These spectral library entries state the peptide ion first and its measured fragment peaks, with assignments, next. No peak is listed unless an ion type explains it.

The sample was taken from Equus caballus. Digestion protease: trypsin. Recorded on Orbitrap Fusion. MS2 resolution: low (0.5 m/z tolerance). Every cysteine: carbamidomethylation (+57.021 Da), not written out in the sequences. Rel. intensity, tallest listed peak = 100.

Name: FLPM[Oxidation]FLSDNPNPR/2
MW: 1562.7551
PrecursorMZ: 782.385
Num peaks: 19
272.18 3 y2
483.42 9 y4
505.31 3 b4
597.41 8 y5
652.36 100 b5
765.46 19 b6
766.41 5 b6+i
773.70 12 prec-H2O²⁺
799.36 9 y7
800.25 4 y7+i
912.55 6 y8
967.53 5 b8
968.72 3 b8+i
1059.60 3 y9
1064.62 3 b9-NH3
1081.52 5 b9
1082.57 3 b9+i
1303.65 5 y11
1304.63 3 y11+i
Match probability: 99%

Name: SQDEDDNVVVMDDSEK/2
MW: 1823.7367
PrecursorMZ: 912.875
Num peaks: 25
576.25 18 y5-NH3
593.27 33 y5
690.22 31 b6
724.29 83 y6
804.13 26 b7
823.34 100 y7
824.40 27 y7+i
885.25 30 b8-H2O
886.30 73 b8-NH3
887.43 53 b8-NH3+i
903.82 64 prec-H2O²⁺
922.40 79 y8
923.28 20 y8+i
984.43 18 b9-H2O
985.37 18 b9-NH3
1002.34 39 b9
1003.29 23 b9+i
1021.61 19 y9
1083.52 18 b10-H2O
1101.36 23 b10
1135.44 33 y10
1232.46 38 b11
1250.43 29 y11
1365.43 18 y12
1609.62 40 y14
Match probability: 99%

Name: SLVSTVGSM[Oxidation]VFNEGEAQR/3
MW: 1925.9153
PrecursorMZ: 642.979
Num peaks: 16
201.21 20 b2
300.22 22 b3
374.16 35 y3
489.30 16 b10²⁺
560.35 56 y5
561.25 16 y5+i
587.34 31 b6
620.02 28 b12²⁺
670.98 100 y12²⁺
684.57 58 b13²⁺
689.45 33 y6
771.04 19 y14²⁺
803.47 29 y7
864.02 73 y16²⁺
877.09 28 b17²⁺
977.51 32 b10
Match probability: 99%

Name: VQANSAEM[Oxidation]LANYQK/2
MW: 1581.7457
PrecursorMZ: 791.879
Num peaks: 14
438.33 18 y3
552.25 38 y4
623.45 26 y5
783.12 100 prec-H2O²⁺
943.41 10 b9-NH3
960.42 12 b9
1012.35 23 y8
1031.39 33 b10
1032.32 13 b10+i
1145.43 9 b11
1170.47 13 y10
1355.59 30 y12
1356.52 21 y12+i
1436.64 12 b13
Match probability: 99%

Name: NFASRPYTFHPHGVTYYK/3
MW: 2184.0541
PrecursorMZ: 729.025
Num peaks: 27
310.20 12 y2
482.91 43 y8²⁺
551.28 9 y9²⁺
574.34 6 y4
611.43 68 b10²⁺
659.94 7 b11²⁺
712.27 12 y6-H2O
723.40 40 prec-H2O³⁺
805.43 12 y13²⁺
806.57 25 b14²⁺
836.39 5 b7
847.99 58 b15-H2O²⁺
856.91 13 b15²⁺
867.42 14 y7
929.67 46 b16-H2O²⁺
937.36 7 b8
938.63 42 b16²⁺
962.65 40 y16²⁺
964.48 81 y8
965.43 51 y8+i
1020.16 100 b17²⁺
1035.96 5 y17²⁺
1084.44 47 b9
1085.53 21 b9+i
1101.44 5 y9
1221.50 56 b10
1222.53 29 b10+i
Match probability: 99%